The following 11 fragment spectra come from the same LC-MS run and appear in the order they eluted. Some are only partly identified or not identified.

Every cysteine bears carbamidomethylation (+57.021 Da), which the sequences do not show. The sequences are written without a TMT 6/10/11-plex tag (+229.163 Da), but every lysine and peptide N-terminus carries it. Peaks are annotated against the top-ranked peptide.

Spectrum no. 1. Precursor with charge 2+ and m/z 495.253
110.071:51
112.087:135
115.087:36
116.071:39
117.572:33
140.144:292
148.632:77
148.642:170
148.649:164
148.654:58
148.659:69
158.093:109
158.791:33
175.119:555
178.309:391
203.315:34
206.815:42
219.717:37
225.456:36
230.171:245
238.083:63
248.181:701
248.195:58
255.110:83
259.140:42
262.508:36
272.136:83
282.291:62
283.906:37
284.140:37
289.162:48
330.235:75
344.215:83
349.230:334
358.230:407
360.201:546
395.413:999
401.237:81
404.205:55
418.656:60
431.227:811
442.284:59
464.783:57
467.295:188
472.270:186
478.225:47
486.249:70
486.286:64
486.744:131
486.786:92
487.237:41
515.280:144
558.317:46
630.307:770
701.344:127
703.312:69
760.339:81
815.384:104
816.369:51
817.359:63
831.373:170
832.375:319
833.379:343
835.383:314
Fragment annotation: 175.119 [y(1) +R] | 289.162 [y(2) +N] | 360.201 [y(3) +A] | 703.312 [y(7)] | 344.215 [b(2) +GG] | 401.237 [b(3) +G] | 515.280 [b(4) +N] | 630.307 [b(5) +D] | 701.344 [b(6) +A] | 815.384 [b(7) +N] | 158.093 [y(1)-NH3] | 272.136 [y(2)-NH3] | 486.249 [parent-H2O++] | 486.744 [parent-NH3++] | 112.087 [immonium R-NH3] | 230.171 [cleaved tag]
Ranking:
#1 GGGNDANR | probable
Calculated mass: 988.4889 Da; Share of listed intensity explained: 30%; Backbone bonds with an ion: 7 of 7; Order not shown by the fragments: none

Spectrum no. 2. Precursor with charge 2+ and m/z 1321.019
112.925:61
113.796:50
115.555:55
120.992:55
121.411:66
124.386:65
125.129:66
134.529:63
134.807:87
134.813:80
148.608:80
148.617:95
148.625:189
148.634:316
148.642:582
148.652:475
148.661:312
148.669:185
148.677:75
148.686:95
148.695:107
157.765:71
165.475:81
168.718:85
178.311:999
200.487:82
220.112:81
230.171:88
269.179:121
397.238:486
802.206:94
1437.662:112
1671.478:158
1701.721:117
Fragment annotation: nothing assigned
Ranking: no reliable match

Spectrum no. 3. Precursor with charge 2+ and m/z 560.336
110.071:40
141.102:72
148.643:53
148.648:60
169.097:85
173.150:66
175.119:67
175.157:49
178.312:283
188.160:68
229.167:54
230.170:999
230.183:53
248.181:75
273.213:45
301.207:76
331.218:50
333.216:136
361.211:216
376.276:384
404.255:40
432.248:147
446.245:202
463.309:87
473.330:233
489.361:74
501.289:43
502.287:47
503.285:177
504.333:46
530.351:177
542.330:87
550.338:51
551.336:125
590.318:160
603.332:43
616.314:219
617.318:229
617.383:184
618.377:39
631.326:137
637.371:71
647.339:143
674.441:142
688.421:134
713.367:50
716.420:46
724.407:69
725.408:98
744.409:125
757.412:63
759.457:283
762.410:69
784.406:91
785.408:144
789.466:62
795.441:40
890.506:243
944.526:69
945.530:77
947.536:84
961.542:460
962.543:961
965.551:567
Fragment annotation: 376.276 [y(1) +K] | 473.330 [y(2) +P] | 530.351 [y(3) +G] | 617.383 [y(4) +S] | 688.421 [y(5) +A] | 759.457 [y(6) +A] | 361.211 [b(1) +M] | 432.248 [b(2) +A] | 503.285 [b(3) +A] | 590.318 [b(4) +S] | 647.339 [b(5) +G] | 333.216 [a(1)] | 404.255 [a(2)] | 230.170 [cleaved tag]
Ranking:
#1 MAASGPK | probable
Calculated mass: 1118.6524 Da; Share of listed intensity explained: 36%; Backbone bonds with an ion: 6 of 6; Order not shown by the fragments: none
Likely interfering peptide: AAEDPAPASSSSK, charge 3, m/z 559.30; its peaks: 463.309 [y(2)] | 501.289 [b(3)] | 550.338 [y(3)] | 616.314 [b(4)] | 637.371 [y(4)] | 713.367 [b(5)] | 724.407 [y(5)] | 784.406 [b(6)] | 795.441 [y(6)]

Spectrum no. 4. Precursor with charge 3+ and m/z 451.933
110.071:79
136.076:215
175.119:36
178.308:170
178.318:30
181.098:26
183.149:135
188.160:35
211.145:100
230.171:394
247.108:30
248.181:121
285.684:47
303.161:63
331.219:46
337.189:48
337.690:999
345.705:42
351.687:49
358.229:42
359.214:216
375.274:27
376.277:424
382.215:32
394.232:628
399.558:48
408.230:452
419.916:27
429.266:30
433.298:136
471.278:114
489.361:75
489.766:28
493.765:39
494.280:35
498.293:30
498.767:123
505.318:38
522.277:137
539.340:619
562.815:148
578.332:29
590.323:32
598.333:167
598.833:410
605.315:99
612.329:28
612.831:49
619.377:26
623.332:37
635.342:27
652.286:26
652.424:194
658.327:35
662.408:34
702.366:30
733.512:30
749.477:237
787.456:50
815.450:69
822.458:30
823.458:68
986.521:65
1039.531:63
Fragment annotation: 376.277 [y(1) +K] | 489.361 [y(2) +L] | 652.424 [y(3) +Y] | 749.477 [y(4) +P] | 605.315 [b(3) +PDY] | 702.366 [b(4) +P] | 136.076 [immonium Y] | 230.171 [cleaved tag]
Ranking:
#1 PDYPYLK | favoured

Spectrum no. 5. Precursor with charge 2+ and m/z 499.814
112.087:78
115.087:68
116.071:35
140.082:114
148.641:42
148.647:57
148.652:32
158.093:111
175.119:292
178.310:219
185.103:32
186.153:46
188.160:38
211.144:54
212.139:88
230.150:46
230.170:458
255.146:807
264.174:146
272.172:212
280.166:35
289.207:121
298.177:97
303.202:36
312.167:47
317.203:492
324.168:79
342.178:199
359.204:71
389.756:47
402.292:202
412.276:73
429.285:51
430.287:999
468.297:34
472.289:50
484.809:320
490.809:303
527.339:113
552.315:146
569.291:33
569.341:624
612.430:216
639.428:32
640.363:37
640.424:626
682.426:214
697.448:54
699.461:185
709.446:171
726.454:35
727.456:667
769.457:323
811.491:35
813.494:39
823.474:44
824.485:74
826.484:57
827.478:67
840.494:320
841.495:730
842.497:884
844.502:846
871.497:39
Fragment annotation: 175.119 [y(1) +R] | 272.172 [y(2) +P] | 359.204 [y(3) +S] | 472.289 [y(4) +L] | 569.341 [y(5) +P] | 682.426 [y(6) +L] | 317.203 [b(1) +S] | 430.287 [b(2) +L] | 527.339 [b(3) +P] | 640.424 [b(4) +L] | 727.456 [b(5) +S] | 158.093 [y(1)-NH3] | 255.146 [y(2)-NH3] | 342.178 [y(3)-NH3] | 552.315 [y(5)-NH3] | 412.276 [b(2)-H2O] | 709.446 [b(5)-H2O] | 289.207 [a(1)] | 402.292 [a(2)] | 612.430 [a(4)] | 699.461 [a(5)] | 490.809 [parent-H2O++] | 211.144 [LP internal] | 280.166 [PLS-H2O internal] | 298.177 [PLS internal] | 112.087 [immonium R-NH3] | 230.170 [cleaved tag]
Ranking:
#1 SLPLSPR | probable
Calculated mass: 997.6123 Da; Share of listed intensity explained: 59%; Backbone bonds with an ion: 6 of 6; Order not shown by the fragments: none

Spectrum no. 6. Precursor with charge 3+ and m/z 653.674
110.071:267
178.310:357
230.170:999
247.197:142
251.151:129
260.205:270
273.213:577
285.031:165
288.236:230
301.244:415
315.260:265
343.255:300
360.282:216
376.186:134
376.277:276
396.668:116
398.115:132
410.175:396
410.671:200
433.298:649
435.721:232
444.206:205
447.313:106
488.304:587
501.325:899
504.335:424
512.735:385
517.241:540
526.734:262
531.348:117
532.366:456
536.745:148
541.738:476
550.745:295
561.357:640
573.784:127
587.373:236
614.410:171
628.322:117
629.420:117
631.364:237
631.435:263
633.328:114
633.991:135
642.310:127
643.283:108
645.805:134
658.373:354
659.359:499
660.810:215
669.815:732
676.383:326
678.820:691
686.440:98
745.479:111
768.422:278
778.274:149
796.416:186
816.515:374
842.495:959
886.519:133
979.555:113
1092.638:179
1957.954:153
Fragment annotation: nothing assigned
Ranking: no peptide assigned

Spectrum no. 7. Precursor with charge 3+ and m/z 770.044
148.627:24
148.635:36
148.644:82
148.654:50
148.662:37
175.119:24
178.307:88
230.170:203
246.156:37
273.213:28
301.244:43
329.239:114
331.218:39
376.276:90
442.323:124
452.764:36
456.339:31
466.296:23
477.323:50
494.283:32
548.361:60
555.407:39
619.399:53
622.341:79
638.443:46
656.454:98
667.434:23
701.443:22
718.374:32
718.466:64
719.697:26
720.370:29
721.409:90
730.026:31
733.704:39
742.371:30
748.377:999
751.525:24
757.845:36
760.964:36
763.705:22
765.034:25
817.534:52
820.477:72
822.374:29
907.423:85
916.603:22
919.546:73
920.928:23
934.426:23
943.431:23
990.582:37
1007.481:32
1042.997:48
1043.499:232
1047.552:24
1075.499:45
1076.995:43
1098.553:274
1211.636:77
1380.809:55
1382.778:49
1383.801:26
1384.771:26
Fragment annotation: nothing assigned
Ranking: not identified
Seems to contain ions of: TYQVVVAATK, charge 2, m/z 769.47; its peaks: 376.276 [y(1)] | 477.323 [y(2)] | 494.283 [b(2)] | 548.361 [y(3)] | 619.399 [y(4)] | 622.341 [b(3)] | 718.466 [y(5)] | 721.409 [b(4)] | 817.534 [y(6)] | 820.477 [b(5)] | 916.603 [y(7)] | 919.546 [b(6)] | 990.582 [b(7)]

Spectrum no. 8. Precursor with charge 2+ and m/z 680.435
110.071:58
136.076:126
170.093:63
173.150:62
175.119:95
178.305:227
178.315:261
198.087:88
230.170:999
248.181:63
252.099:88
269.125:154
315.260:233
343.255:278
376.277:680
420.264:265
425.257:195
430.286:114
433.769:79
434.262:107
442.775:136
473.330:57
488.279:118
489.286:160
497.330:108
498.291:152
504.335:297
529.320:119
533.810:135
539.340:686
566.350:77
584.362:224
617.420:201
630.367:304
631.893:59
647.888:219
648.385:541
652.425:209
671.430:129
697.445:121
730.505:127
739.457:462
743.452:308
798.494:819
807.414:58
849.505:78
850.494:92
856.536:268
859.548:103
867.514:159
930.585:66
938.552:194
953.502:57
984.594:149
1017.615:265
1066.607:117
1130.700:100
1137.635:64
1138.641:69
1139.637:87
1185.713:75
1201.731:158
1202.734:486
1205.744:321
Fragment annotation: 376.277 [y(1) +K] | 504.335 [y(2) +Q] | 617.420 [y(3) +I] | 730.505 [y(4) +L] | 859.548 [y(5) +E] | 930.585 [y(6) +A] | 1017.615 [y(7) +S] | 343.255 [b(1) +L] | 430.286 [b(2) +S] | 630.367 [b(4) +AE] | 743.452 [b(5) +L] | 856.536 [b(6) +I] | 984.594 [b(7) +Q] | 315.260 [a(1)] | 473.330 [a(3)] | 671.430 [parent-H2O++] | 230.170 [cleaved tag]
Ranking:
#1 LSAELIQK | secure
Calculated mass: 1358.8539 Da; Share of listed intensity explained: 35%; Backbone bonds with an ion: 7 of 7; Order not shown by the fragments: none

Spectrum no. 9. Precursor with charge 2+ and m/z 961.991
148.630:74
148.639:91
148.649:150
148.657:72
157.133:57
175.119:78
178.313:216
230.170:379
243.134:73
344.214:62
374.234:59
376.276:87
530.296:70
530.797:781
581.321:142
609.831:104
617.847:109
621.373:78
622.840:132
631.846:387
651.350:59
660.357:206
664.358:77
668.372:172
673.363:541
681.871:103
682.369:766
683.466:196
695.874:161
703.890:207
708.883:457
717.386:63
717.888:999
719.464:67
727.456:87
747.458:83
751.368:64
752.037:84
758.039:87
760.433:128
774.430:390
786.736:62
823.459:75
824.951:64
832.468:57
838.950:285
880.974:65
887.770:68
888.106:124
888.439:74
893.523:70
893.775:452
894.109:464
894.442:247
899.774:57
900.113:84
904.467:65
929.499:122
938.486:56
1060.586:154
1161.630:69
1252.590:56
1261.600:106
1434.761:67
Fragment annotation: nothing assigned
Ranking: no confident match

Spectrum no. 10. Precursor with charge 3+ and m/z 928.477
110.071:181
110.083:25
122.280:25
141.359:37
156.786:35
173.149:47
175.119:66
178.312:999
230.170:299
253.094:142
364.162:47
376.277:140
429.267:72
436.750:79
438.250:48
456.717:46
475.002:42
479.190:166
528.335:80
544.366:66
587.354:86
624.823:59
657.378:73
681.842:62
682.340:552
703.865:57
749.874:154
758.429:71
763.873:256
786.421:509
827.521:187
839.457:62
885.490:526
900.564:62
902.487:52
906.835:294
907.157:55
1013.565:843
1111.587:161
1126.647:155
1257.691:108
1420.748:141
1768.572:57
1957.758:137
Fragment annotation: 175.119 [y(1) +R] | 587.354 [y(5)] | 1013.565 [y(9)] | 1126.647 [y(10) +I] | 1257.691 [y(11) +M] | 1420.748 [y(12) +Y] | 429.267 [b(2) +QA] | 528.335 [b(3) +V] | 657.378 [b(4) +E] | 786.421 [b(5) +E] | 885.490 [b(6) +V] | 1111.587 [b(8) +PE] | 624.823 [b(9)++ +H] | 682.340 [b(10)++ +D] | 763.873 [b(11)++ +Y] | 758.429 [a(5)] | 253.094 [HD internal] | 364.162 [PEH internal] | 479.190 [PEHD internal] | 110.071 [immonium H] | 230.170 [cleaved tag]
Ranking:
#1 QAVEEVPEHDYMIPLSEAEVIR | secure
Calculated mass: 2782.4050 Da; Share of listed intensity explained: 62%; Backbone bonds with an ion: 13 of 21; Order not shown by the fragments: Q1-A2, P7-E8, P14-E17, A18-I21

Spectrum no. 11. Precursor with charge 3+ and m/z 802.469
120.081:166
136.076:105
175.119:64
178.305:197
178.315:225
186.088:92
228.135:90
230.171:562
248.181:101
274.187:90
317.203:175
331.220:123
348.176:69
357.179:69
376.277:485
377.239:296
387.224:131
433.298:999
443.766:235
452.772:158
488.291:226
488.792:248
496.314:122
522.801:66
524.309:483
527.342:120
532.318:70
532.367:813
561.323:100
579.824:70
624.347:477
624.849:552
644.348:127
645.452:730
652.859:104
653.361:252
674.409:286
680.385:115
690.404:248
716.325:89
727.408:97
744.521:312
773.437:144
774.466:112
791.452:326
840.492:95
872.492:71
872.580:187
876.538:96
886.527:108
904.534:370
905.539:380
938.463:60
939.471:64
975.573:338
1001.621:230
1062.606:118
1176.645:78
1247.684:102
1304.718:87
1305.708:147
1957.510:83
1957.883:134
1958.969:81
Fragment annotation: nothing assigned
Ranking: unidentified
Seems to contain ions of: TPVYTIASNAGVEGAVIVGK, charge 3, m/z 802.14; its peaks: 376.277 [y(1)] | 433.298 [y(2)] | 527.342 [b(3)] | 532.367 [y(3)] | 645.452 [y(4)] | 690.404 [b(4)] | 744.521 [y(5)] | 791.452 [b(5)] | 872.580 [y(7)] | 904.534 [b(6)] | 975.573 [b(7)] | 1001.621 [y(8)] | 1062.606 [b(8)] | 1176.645 [b(9)] | 1247.684 [b(10)]

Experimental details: The sample comes from Arabidopsis thaliana. Sample conditions: strain: Col-4; material: seedlings; genotype: wild type; medium: half-strength Murashige and Skoog, 1% sucrose, agar; fraction: 5. Proteins were digested with trypsin. Fragmentation was carried out by HCD, with Orbitrap Fusion Lumos as the instrument.